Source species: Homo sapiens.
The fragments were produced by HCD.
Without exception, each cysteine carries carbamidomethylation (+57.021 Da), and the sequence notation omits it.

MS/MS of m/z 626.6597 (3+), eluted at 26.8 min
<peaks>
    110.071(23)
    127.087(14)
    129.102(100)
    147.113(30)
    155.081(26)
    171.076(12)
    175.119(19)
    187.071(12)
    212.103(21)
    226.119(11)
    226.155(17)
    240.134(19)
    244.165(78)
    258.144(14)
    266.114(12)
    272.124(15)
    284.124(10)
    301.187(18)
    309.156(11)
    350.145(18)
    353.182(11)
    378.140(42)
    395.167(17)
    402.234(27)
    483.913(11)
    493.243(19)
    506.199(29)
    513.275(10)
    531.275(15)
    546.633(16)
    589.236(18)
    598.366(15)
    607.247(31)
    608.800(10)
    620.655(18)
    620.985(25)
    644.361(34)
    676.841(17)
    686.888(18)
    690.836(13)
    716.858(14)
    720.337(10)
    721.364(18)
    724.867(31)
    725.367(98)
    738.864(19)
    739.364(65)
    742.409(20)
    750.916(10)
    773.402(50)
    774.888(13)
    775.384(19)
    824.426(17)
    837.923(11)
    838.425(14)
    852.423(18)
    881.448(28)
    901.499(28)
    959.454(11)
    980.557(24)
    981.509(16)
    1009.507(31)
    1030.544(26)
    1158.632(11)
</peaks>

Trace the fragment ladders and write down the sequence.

The uncharged mass of the precursor at m/z 626.6597 (3+) is 1876.957 Da.

Reading from the C-terminal end, the y series starts at water plus a proton (19.018):
y1 147.113: +128.095 = K
y2 244.165: +97.052 = P
y3 301.187: +57.022 = G
y4 402.234: +101.047 = T
y5 531.275: +129.041 = E
y6 644.361: +113.086 = L/I
y7 773.402: +129.041 = E
y8 901.499: +128.097 = K
y9 1030.544: +129.045 = E
y10 1158.632: +128.088 = K
MH+ minus the last y ion: 719.33 = residues left unassigned

The b ladder begins at 1.007 (a proton) and is read from the N-terminus:
b(n) 378.140: +377.133 = residues left unassigned
b(n) 506.199: +128.059 = Q
b(n) 607.247: +101.048 = T
b(n) 720.337: +113.090 = L/I

These singly charged ions give only part of the sequence: <377.133>QTLKEKELETGPK. I and L are not distinguished.

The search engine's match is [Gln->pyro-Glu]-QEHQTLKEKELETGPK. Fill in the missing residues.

377.133 = [Gln->pyro-Glu]-QEH (calculated 377.134)
Its calculated mass is 1876.953 Da, and the precursor gives 1876.957.

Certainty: firm, 99%
Ion assignments:
| m/z | ion |
|---|---|
| 147.113 | y1+ +K |
| 244.165 | y2+ +P |
| 301.187 | y3+ +G |
| 402.234 | y4+ +T |
| 531.275 | y5+ +E |
| 644.361 | y6+ +L |
| 773.402 | y7+ +E |
| 901.499 | y8+ +K |
| 1030.544 | y9+ +E |
| 1158.632 | y10+ +K |
| 686.888 | y12++ +TL |
| 750.916 | y13++ +Q |
| 546.633 | y14+++ +H |
| 378.140 | b3+ +[Gln->pyro-Glu]-QEH |
| 506.199 | b4+ +Q |
| 607.247 | b5+ +T |
| 720.337 | b6+ +L |
| 738.864 | b12++ |
| 129.102 | y1-H2O+ |
| 226.155 | y2-H2O+ |
| 742.409 | y13-NH3++ |
| 589.236 | b5-H2O+ |
| 959.454 | b8-H2O+ |
| 608.800 | b10-H2O++ |
| 350.145 | a3+ |
| 620.655 | precursor-H2O+++ |
| 620.985 | precursor-NH3+++ |
| 127.087 | internal GP-CO |
| 155.081 | internal GP |
| 240.134 | internal KE-H2O |
| 258.144 | internal KE |
| 395.167 | internal EHQ |
| 110.071 | imm(H) |